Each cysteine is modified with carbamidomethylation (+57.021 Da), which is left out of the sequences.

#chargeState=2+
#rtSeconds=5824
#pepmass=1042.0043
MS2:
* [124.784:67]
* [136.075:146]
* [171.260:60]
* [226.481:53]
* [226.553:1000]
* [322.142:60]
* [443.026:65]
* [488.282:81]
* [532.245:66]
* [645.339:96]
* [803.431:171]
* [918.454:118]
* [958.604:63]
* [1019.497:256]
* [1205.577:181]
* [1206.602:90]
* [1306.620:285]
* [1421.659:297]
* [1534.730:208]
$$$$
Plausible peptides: {"LNTGYLDTWTDSLDEAIR": "highly likely"}
Formula: C91H139N23O33 | Precursor mass error: +1.7 ppm | Share of listed intensity explained: 54% | Species: Fervidobacterium gondwanense | Precursor neutral mass: 2081.994 Da | Order not fixed by the main ion series: L1-Y5, S12-D14, E15-R18
Peaks accounted for:
ion	m/z
immonium Y	136.075
y4	488.282
b5-NH3	532.245
y7	803.431
y8	918.454
y9	1019.497
y10	1205.577
y11	1306.620
y12	1421.659
y13	1534.730

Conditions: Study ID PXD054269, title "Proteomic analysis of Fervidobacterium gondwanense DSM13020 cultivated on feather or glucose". This one is from Fervidobacterium gondwanense DSM 13020. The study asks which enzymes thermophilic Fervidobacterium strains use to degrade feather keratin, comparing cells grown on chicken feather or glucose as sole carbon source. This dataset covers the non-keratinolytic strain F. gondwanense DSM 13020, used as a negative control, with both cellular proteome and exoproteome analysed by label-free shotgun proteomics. Experimental condition: strain: DSM 13020; genome: CP126501. The proteins had been digested by trypsin. Acquisition instrument: Orbitrap Exploris 480.